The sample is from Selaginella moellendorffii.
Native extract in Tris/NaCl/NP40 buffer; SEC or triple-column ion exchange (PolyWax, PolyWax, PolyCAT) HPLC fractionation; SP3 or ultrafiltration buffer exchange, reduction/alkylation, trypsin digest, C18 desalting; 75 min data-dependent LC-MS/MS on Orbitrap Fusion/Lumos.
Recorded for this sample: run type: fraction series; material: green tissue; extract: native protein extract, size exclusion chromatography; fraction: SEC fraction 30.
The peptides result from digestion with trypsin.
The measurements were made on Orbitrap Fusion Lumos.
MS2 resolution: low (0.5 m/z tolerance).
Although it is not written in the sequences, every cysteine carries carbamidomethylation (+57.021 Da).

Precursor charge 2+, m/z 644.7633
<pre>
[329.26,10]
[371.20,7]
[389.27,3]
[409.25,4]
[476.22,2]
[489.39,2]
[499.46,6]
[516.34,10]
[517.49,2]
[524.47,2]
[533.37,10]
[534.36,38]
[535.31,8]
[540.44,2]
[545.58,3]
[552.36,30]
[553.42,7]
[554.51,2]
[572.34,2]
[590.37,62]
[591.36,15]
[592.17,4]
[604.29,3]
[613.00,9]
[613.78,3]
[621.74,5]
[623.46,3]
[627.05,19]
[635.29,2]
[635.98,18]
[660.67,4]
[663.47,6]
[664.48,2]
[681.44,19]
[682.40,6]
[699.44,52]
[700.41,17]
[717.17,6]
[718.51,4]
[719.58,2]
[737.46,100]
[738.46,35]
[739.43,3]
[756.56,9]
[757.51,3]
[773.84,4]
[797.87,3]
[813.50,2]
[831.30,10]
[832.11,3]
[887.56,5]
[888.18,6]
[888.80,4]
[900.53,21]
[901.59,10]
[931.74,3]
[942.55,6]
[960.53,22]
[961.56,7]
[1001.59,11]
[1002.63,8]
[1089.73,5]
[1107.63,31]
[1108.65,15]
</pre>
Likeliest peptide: DATTYFGGM[Oxidation]FY
Estimated confidence: 99%
Modified residues: oxidation on M9
Elemental formula: C60H77N11O19S
Share of listed intensity explained: 80%
Backbone bonds with an ion: 8 of 10
Cleavage: one end was not made by the enzyme
Stretches of unproven order: D1-T3
Peak assignments: 329.26 y2, 389.27 b4, 476.22 y3, 516.34 y4-NH3, 517.49 y4-NH3 13C, 533.37 y4, 534.36 b5-H2O, 535.31 b5-H2O 13C, 552.36 b5, 553.42 b5 13C, 572.34 y5-H2O, 590.37 y5, 591.36 y5 13C, 635.98 prec-H2O++, 681.44 b6-H2O, 682.40 b6-H2O 13C, 699.44 b6, 700.41 b6 13C, 737.46 y6, 738.46 y6 13C, 756.56 b7, 757.51 b7 13C, 813.50 b8, 900.53 y7, 901.59 y7 13C, 942.55 b9-H2O, 960.53 b9, 961.56 b9 13C, 1001.59 y8, 1002.63 y8 13C, 1107.63 b10, 1108.65 b10 13C